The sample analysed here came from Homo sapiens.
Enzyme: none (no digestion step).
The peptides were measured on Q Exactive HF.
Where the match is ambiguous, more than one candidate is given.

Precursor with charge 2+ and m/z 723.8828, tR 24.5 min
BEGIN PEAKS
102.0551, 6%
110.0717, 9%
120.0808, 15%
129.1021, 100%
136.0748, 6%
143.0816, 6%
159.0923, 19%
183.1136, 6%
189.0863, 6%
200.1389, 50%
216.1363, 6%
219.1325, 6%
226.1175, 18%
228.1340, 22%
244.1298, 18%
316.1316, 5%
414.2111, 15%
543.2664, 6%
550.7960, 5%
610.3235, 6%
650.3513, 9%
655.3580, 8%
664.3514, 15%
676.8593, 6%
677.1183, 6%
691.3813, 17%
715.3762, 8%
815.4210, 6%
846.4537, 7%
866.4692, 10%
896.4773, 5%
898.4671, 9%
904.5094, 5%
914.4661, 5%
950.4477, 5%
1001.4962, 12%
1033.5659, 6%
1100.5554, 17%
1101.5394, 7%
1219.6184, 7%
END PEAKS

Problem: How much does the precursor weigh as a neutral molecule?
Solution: M = (m/z − 1.00728) × 2 = 1445.751 Da.

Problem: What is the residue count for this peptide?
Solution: Residue count: 12.

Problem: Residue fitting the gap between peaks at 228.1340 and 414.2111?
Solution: Here the gap is 186.0771, a match for tryptophan (W) with its residue mass of 186.0793.

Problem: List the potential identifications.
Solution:
- NLWEKQSVDKVT (confidence 99%)

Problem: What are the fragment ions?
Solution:
y1-H2O	102.0551
imm W	159.0923
a2	200.1389
y2	219.1325
b2	228.1340
b3	414.2111
b4	543.2664
y10 2+	610.3235
b11-H2O 2+	655.3580
b11 2+	664.3514
p-NH3 2+	715.3762
y8	904.5094
y9	1033.5659
b9	1100.5554
y10	1219.6184

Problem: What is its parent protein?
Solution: Caldesmon (CALD1, Q05682), residues 777 to 788.

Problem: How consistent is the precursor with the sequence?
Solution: The theoretical m/z is 723.8830, which gives an error of -0.3 ppm.

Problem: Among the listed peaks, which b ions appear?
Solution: b2, b3, b4, b9 and b11.